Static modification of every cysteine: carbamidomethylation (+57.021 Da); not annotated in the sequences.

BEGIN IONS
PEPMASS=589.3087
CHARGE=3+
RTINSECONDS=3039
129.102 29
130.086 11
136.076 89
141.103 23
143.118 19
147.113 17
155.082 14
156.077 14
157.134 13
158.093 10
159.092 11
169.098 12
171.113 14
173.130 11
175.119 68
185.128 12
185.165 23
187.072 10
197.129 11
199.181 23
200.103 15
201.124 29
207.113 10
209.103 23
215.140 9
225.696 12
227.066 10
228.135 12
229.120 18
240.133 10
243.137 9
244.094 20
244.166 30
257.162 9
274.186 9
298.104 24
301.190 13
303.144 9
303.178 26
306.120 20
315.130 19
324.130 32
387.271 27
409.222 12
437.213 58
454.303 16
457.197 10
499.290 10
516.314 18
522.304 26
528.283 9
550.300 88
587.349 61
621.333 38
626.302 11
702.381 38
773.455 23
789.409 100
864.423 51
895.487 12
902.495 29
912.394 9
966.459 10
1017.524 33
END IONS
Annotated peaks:
mz,ion
157.134,int. LA-CO
158.093,y1-NH3
173.130,int. LS-CO
175.119,y1
185.128,int. LA
187.072,int. AD
200.103,int. AQ
201.124,int. LS
209.103,b2
229.120,int. DL
244.094,int. QD
257.162,y2-NH3
274.186,y2
306.120,b3-H2O
315.130,int. AQD
324.130,b3
387.271,y3
409.222,a4
437.213,b4
499.290,y4-NH3
516.314,y4
522.304,a5
550.300,b5
587.349,y5
621.333,b6
702.381,y6
789.409,y7
864.423,b8
902.495,y8
1017.524,y9
Proposed peptide: HADLLAQDLSDAELVR (confidence 0.99)
Mods: none
Elemental formula: C75H124N22O27
Precursor error: +2.1 ppm
Explained intensity: 61%
Backbone bonds with an ion: 14 of 15
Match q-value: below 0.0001
Source protein: assimilatory sulfite reductase (ferredoxin) (nirB, A0ABY6IL03)
Protein positions: 728-743
Observed mass: 1764.904 Da
Residues the ladder does not order: H1-A2

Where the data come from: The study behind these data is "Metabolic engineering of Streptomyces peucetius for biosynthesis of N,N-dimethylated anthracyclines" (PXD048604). The biological source of the sample is Streptomyces peucetius subsp. caesius. The digest was prepared with trypsin. Mass spectrometer: Q Exactive HF. Fragmentation method: HCD.